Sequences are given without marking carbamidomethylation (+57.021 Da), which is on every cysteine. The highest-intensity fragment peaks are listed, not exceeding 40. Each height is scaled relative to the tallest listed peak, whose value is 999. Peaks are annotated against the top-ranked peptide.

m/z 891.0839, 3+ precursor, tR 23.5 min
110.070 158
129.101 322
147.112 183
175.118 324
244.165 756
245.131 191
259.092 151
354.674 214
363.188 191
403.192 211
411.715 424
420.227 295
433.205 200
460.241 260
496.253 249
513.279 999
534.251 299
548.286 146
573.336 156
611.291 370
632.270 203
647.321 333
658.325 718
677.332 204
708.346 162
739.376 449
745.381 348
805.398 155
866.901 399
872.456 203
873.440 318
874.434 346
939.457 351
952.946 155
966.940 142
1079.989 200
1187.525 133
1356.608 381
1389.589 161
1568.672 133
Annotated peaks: 175.118 -> y1 +R, 513.279 -> y5, 739.376 -> y7 +PE, 939.457 -> y9 +AE, 1356.608 -> y14, 1568.672 -> y16 +PD, 363.188 -> b6(2+), 411.715 -> b7(2+) +P, 460.241 -> b8(2+) +P, 658.325 -> b12(2+), 866.901 -> b17(2+), 966.940 -> b19(2+) +AE, 1079.989 -> b21(2+) +PE, 496.253 -> y5-17, 611.291 -> b5-17, 708.346 -> b6-17, 354.674 -> b6-17(2+), 805.398 -> b7-17, 259.092 -> internal-EE
Peptide: RREEGPPPPSPDGASSDAEPEPPSGR
Estimated confidence: good
Modified residues: none | Molecular formula: C110H171N35O43 | Monoisotopic mass: 2670.2270 Da | Precursor mass error: +1.1 ppm | Backbone bonds with an ion: 9 of 25 | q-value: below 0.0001 | From protein: Structural maintenance of chromosomes protein 4 (SMC4, Q9NTJ3) | Residues: 13-38

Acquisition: Sample source (organism): Homo sapiens. The sample: strain: HEK293T; material: cells; genotype: overexpression of Flag-tagged Amuc_2172; treatment: bait: Flag-Amuc_2172; extract: anti-Flag immunoprecipitation. Proteins were cut into peptides with trypsin. Acquisition details: instrument Orbitrap Fusion Lumos, fragmentation HCD.